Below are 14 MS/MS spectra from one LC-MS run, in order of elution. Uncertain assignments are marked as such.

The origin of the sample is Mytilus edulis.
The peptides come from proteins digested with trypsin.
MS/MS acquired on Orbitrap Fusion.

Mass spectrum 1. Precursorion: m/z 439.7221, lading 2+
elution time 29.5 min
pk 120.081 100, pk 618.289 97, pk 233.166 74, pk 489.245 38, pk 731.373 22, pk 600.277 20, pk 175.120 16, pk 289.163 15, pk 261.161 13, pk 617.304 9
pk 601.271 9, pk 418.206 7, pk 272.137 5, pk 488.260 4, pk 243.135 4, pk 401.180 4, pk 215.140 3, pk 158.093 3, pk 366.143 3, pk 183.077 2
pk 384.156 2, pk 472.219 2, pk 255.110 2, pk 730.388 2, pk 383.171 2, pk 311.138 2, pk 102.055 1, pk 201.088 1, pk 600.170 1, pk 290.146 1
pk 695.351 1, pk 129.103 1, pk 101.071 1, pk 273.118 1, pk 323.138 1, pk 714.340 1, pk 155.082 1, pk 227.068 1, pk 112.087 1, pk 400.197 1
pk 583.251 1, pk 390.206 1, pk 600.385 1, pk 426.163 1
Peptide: FLEAQ(deam)NR [55%] or FLEAQN(deam)R [40%]
Labelled peaks (first sequence): 120.081 [imm F], 618.289 [y5], 233.166 [a2], 489.245 [y4], 731.373 [y6], 600.277 [y5-H2O], 175.120 [y1], 289.163 [y2], 261.161 [b2], 418.206 [y3], 272.137 [y2-NH3], 243.135 [LE internal], 401.180 [y3-NH3], 215.140 [LE-CO internal], 158.093 [y1-NH3], 183.077 [EA-H2O internal], 472.219 [y4-NH3], 102.055 [imm E], 201.088 [EA internal], 714.340 [y6-NH3], 112.087 [imm R-NH3], 400.197 [y3-H2O], 390.206 [b3]

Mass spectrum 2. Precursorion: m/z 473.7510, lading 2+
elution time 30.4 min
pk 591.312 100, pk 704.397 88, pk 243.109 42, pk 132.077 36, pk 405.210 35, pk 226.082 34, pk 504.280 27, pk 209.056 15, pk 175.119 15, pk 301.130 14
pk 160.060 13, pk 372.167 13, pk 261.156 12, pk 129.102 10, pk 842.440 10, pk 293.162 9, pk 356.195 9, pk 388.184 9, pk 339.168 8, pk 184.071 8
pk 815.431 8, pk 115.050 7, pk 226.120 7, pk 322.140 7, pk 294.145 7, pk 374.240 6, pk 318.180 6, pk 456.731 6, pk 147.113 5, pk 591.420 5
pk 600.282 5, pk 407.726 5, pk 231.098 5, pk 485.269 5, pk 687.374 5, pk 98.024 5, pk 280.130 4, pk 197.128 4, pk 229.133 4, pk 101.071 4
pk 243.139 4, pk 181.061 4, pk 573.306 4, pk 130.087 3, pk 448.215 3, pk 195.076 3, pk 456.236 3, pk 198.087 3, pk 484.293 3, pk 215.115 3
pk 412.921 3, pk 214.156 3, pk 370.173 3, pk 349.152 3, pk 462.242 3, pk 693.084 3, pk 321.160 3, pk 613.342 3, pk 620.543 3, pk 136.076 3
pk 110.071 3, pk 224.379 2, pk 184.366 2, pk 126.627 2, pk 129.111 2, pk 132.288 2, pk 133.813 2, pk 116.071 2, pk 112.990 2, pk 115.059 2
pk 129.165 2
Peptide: NQLSVSE(me)R [90%]
Matched intensity: 58%
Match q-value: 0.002
Labelled peaks: 591.312 [y5], 704.397 [y6], 243.109 [b2], 405.210 [y3], 226.082 [b2-NH3], 504.280 [y4], 175.119 [y1], 356.195 [b3], 388.184 [y3-NH3], 339.168 [b3-NH3], 815.431 [y7-NH3], 318.180 [y2], 407.726 [y7-H2O^2+], 231.098 [SE(me) internal], 687.374 [y6-NH3], 101.071 [imm Q], 573.306 [y5-H2O], 215.115 [a2]

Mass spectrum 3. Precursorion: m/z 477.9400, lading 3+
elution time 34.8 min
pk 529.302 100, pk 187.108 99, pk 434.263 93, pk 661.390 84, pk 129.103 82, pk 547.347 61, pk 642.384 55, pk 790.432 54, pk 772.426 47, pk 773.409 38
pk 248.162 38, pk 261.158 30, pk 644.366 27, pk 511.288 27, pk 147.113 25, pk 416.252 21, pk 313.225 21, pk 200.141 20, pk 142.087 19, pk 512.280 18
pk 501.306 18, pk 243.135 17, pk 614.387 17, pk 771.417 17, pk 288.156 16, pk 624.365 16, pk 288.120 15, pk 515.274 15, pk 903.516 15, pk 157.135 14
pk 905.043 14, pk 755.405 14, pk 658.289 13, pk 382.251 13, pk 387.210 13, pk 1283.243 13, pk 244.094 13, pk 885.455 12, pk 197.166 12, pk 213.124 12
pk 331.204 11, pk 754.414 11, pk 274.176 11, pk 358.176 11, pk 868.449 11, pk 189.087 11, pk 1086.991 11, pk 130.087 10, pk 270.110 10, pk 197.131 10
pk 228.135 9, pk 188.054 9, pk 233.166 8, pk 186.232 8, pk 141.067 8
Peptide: KLASELENLK(cm)TK [75%]
Labelled peaks: 529.302 [b5], 434.263 [y3], 661.390 [y5], 129.103 [y1-H2O], 547.347 [y4], 642.384 [b6], 790.432 [y6], 772.426 [y6-H2O], 773.409 [y6-NH3], 248.162 [y2], 644.366 [y5-NH3], 511.288 [b5-H2O], 147.113 [y1], 416.252 [y3-H2O], 313.225 [b3], 200.141 [NL-CO internal], 501.306 [a5], 243.135 [EL internal], 614.387 [a6], 288.156 [K(cm)T internal], 288.120 [ASE internal], 903.516 [y7], 382.251 [b4-H2O], 387.210 [y6-NH3^2+], 244.094 [EN internal], 274.176 [y4^2+], 868.449 [b8-NH3], 130.087 [y1-NH3], 270.110 [ASE-H2O internal], 228.135 [NL internal]

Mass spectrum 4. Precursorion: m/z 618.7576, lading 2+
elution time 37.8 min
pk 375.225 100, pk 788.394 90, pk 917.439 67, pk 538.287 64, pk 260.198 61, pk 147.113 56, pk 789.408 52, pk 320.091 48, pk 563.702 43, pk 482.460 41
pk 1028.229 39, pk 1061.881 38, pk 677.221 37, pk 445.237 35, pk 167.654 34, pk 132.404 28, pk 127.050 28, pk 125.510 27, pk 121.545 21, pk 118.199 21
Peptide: GDM(ox)ESYYN(deam)LK [99%]
Matched intensity: 52%
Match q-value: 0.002
Labelled peaks: 375.225 [y3], 788.394 [y6], 917.439 [y7], 538.287 [y4], 260.198 [y2], 147.113 [y1], 320.091 [b3]

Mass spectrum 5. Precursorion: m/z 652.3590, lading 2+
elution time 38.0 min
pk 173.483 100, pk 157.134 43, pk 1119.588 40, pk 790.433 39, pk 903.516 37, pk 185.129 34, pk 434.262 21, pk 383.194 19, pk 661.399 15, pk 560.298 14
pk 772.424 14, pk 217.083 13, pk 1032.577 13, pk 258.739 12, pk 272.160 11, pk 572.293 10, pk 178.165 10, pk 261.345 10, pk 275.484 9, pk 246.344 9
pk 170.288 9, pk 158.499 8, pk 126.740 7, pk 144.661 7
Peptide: LASELENLK(cm)TK [70%]
Labelled peaks: 157.134 [a2], 1119.588 [y9], 790.433 [y6], 903.516 [y7], 185.129 [b2], 434.262 [y3], 383.194 [b4-H2O], 661.399 [y5], 560.298 [y9^2+], 772.424 [y6-H2O], 217.083 [SE internal], 1032.577 [y8], 272.160 [b3]

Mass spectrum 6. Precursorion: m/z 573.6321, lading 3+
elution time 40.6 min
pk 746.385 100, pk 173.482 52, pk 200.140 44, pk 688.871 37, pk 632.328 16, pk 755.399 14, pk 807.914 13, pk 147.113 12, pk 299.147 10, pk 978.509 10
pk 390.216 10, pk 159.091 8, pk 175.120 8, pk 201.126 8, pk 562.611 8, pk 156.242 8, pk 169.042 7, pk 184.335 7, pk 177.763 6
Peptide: NLDIERPTYTNLNR [85%]
Matched intensity: 57%
Labelled peaks: 746.385 [y12^2+], 200.140 [a2], 688.871 [y11^2+], 632.328 [y10^2+], 978.509 [y8], 175.120 [y1]

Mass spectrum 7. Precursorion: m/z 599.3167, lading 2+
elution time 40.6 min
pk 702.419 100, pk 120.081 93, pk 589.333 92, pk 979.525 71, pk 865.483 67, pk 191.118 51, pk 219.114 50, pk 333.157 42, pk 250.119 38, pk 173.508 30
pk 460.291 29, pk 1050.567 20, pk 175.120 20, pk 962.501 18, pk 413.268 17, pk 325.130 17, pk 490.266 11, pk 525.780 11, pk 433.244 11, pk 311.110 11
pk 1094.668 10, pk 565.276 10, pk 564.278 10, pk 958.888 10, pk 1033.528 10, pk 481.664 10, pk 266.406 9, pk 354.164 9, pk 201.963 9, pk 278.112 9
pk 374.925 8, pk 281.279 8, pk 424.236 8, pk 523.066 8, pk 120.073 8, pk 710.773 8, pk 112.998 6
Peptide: FANYIEK(cm)VR [75%]
Labelled peaks: 702.419 [y5], 120.081 [imm F], 589.333 [y4], 979.525 [y7], 865.483 [y6], 191.118 [a2], 219.114 [b2], 333.157 [b3], 250.119 [NY-CO internal], 460.291 [y3], 1050.567 [y8], 175.120 [y1], 962.501 [y7-NH3], 490.266 [y7^2+], 525.780 [y8^2+], 433.244 [y6^2+], 1033.528 [y8-NH3], 278.112 [NY internal], 424.236 [y6-H2O^2+]

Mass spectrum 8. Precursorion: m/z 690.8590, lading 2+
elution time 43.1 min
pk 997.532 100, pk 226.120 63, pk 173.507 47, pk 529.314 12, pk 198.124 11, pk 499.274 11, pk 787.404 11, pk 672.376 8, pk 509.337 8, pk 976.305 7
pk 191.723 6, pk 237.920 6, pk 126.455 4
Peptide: SAPQPLDE(me)GPSLR [40%]
Labelled peaks: 997.532 [y9], 226.120 [PQ internal], 529.314 [y5], 198.124 [PQ-CO internal], 499.274 [y9^2+], 787.404 [y7], 672.376 [y6]

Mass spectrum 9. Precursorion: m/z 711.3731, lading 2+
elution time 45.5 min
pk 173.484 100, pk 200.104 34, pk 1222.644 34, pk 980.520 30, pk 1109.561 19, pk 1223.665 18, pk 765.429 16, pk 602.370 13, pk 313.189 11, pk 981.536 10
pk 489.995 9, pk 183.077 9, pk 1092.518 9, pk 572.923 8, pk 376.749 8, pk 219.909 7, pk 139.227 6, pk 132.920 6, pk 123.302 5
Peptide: AQLESQYNSLLR [90%]
Matched intensity: 47%
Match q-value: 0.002
Labelled peaks: 200.104 [b2], 1222.644 [y10], 980.520 [y8], 1109.561 [y9], 765.429 [y6], 602.370 [y5], 313.189 [b3], 183.077 [b2-NH3]

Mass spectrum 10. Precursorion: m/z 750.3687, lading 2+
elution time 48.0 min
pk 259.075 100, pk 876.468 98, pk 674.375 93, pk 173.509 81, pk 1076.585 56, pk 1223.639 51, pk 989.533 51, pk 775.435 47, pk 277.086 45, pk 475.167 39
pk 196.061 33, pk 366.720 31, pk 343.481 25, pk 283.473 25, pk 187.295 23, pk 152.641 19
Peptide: EM(ox)FSLTTPE(me)SSLK [35%]
Labelled peaks: 259.075 [b2-H2O], 876.468 [y8], 674.375 [y6], 1076.585 [y10], 1223.639 [y11], 277.086 [b2]

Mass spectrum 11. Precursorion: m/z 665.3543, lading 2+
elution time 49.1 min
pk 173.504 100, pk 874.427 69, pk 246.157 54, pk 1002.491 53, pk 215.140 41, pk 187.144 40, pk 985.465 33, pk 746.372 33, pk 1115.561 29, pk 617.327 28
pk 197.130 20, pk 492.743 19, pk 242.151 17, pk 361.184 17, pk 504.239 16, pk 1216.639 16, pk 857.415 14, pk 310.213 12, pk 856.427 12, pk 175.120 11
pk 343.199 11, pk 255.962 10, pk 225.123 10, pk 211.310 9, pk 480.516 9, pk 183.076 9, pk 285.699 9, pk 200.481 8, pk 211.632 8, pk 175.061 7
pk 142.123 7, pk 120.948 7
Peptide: ITIQQELE(me)DAR [90%]
Matched intensity: 74%
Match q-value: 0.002
Labelled peaks: 874.427 [y7], 246.157 [y2], 1002.491 [y8], 215.140 [b2], 187.144 [a2], 985.465 [y8-NH3], 746.372 [y6], 1115.561 [y9], 617.327 [y5], 197.130 [b2-H2O], 492.743 [y8-H2O^2+], 242.151 [IQ internal], 361.184 [y3], 504.239 [y4], 1216.639 [y10], 857.415 [y7-NH3], 310.213 [b3-H2O], 856.427 [y7-H2O], 175.120 [y1], 343.199 [TIQ internal]

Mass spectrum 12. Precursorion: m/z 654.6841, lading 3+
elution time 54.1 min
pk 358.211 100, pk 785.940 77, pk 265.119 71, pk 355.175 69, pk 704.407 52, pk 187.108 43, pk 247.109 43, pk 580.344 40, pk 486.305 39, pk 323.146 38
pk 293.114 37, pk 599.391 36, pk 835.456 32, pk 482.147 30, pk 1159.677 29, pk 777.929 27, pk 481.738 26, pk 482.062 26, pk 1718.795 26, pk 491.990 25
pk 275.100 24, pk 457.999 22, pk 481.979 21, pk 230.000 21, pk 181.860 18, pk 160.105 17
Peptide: EYVYTFK(cm)NFILKPNK [70%]
Labelled peaks: 358.211 [y3], 785.940 [y12^2+], 265.119 [a2], 704.407 [y11^2+], 580.344 [y9^2+], 486.305 [y4], 293.114 [b2], 599.391 [y5], 1159.677 [y9], 275.100 [b2-H2O]

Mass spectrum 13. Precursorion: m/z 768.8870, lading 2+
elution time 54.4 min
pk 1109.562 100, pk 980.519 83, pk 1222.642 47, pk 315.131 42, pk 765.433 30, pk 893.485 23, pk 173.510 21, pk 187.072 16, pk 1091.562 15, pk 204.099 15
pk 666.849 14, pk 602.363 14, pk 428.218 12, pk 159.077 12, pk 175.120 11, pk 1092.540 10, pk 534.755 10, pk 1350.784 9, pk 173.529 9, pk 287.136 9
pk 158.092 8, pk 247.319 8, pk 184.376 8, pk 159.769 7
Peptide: N(deam)AQLESQYNSLLR [98%]
Matched intensity: 84%
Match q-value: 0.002
Labelled peaks: 1109.562 [y9], 980.519 [y8], 1222.642 [y10], 315.131 [b3], 765.433 [y6], 893.485 [y7], 187.072 [b2], 1091.562 [y9-H2O], 666.849 [y11-H2O^2+], 602.363 [y5], 428.218 [b4], 159.077 [a2], 175.120 [y1], 1092.540 [y9-NH3], 287.136 [a3], 158.092 [y1-NH3]

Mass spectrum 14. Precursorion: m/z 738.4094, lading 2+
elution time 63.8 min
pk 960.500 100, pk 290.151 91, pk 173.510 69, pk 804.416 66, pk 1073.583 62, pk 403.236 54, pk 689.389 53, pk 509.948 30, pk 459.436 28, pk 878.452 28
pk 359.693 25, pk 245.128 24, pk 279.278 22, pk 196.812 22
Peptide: AAFLLGVN(deam)SNDLLK [80%] or AAFLLGVNSN(deam)DLLK [5%]
Labelled peaks (first sequence): 960.500 [y9], 290.151 [b3], 804.416 [y7], 1073.583 [y10], 403.236 [b4], 689.389 [y6]